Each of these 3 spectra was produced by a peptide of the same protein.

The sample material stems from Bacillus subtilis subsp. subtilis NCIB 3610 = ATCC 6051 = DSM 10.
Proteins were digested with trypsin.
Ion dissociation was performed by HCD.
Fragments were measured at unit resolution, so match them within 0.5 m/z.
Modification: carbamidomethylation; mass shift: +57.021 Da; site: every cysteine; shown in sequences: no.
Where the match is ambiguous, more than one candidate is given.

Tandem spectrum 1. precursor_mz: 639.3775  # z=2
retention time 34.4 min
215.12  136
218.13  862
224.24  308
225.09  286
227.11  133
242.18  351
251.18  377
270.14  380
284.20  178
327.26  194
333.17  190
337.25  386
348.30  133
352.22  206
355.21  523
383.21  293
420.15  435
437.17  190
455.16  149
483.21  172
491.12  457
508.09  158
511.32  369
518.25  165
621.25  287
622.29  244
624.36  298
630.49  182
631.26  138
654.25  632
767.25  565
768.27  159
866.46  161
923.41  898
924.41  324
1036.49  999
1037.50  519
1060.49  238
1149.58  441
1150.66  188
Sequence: KLLGVIYASDAK
How sure: very high
Explained peaks: y2 (218.13) | y3 (333.17) | y4 (420.15) | y5 (491.12) | y6 (654.25) | y7 (767.25) | y8 (866.46) | y9 (923.41) | y10 (1036.49) | y11 (1149.58) | b2 (242.18) | b3 (355.21) | b5 (511.32) | b6 (624.36) | b10 (1060.49) | b3-H2O (337.25) | a3 (327.26) | a5 (483.21) | prec-H2O++ (630.49) | y7 M+1 (768.27) | y9 M+1 (924.41) | y10 M+1 (1037.50) | y11 M+1 (1150.66)

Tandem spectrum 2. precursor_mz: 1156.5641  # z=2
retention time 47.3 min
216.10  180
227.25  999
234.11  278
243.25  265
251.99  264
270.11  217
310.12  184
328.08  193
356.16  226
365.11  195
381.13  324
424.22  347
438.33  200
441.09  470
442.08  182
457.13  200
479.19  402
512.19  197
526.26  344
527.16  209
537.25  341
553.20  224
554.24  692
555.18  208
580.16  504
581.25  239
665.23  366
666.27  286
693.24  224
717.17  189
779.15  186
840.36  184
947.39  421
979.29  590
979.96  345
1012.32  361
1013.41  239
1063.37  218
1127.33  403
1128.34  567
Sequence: LIEPTAGNIYIDGDM[+15.9949]ITNMSK
How sure: very high
Explained peaks: y2 (234.11) | y3 (365.11) | y4 (479.19) | y5 (580.16) | y6 (693.24) | y7 (840.36) | y9 (1012.32) | y10 (1127.33) | y18++ (979.29) | b2 (227.25) | b3 (356.16) | b5 (554.24) | y2-H2O (216.10) | a3 (328.08) | a5 (526.26) | b5 M+1 (555.18) | y5 M+1 (581.25) | y9 M+1 (1013.41)

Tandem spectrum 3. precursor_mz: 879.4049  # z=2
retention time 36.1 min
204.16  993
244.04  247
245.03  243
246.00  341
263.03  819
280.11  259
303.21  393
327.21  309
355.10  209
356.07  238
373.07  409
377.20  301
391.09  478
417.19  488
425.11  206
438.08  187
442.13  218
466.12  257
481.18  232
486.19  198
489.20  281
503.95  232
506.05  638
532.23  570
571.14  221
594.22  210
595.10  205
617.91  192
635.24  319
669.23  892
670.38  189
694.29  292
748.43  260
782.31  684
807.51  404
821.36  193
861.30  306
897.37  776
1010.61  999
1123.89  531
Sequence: DM[+15.9949]QDELLDLHDNVGK
How sure: very high
Explained peaks: y2 (204.16) | y3 (303.21) | y4 (417.19) | y5 (532.23) | y6 (669.23) | y7 (782.31) | y8 (897.37) | y9 (1010.61) | b2 (263.03) | b3 (391.09) | b4 (506.05) | b5 (635.24) | b7 (861.30) | b3-H2O (373.07) | b4-NH3 (489.20) | y11-H2O++ or b5-NH3 (617.91) | b6 or y13++ (748.43) | y6 M+1 (670.38)

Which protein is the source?
Glycine betaine transport ATP-binding protein OpuAA (opuAA, P46920).

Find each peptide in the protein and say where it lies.
LIEPTAGNIYIDGDMITNMSK (82-102), DMQDELLDLHDNVGK (207-221), KLLGVIYASDAK (320-331).

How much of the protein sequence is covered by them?
48/418 residues (11%).